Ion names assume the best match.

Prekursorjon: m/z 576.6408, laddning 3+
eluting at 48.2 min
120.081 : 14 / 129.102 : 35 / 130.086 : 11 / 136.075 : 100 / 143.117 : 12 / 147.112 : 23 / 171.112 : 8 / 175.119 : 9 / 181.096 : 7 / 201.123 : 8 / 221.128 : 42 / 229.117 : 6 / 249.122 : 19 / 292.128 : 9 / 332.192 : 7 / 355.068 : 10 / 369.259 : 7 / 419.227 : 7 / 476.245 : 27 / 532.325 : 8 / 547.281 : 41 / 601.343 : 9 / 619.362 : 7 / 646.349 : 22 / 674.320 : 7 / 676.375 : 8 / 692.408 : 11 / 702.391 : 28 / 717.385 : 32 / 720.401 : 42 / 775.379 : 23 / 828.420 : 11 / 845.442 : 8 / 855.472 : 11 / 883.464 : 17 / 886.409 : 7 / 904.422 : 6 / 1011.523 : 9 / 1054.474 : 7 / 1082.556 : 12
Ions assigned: 147.112 (y1+ +K), 332.192 (y3+ +GQ), 419.227 (y4+ +S), 476.245 (y5+ +G), 547.281 (y6+ +A), 646.349 (y7+ +V), 717.385 (y8+ +A), 845.442 (y9+ +Q), 369.259 (b3+ +RVI), 532.325 (b4+ +Y), 720.401 (b6+ +ST), 883.464 (b7+ +Y), 1011.523 (b8+ +Q), 1082.556 (b9+ +A), 129.102 (y1-H2O+), 130.086 (y1-NH3+), 828.420 (y9-NH3+), 120.081 (b2-NH3++), 601.343 (b5-H2O+), 702.391 (b6-H2O+), 692.408 (a6+), 855.472 (a7+), 143.117 (int(AV-CO)), 171.112 (int(AV)), 292.128 (int(YQ)), 136.075 (imm. Y)
Best candidate: RVIYSTYQAVAGSGQK, very strong, 99%
Modifications: none | Theoretical neutral mass: 1726.9002 Da | Error: +0.2 ppm | Bond coverage: 11 of 15 | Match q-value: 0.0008 | Neutral mass: 1726.901 Da | Order taken from the database: R1-I3, S5-T6, G14-Q15

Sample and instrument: Peptides were generated by digestion with trypsin. Which instrument and fragmentation? Q Exactive Plus and HCD.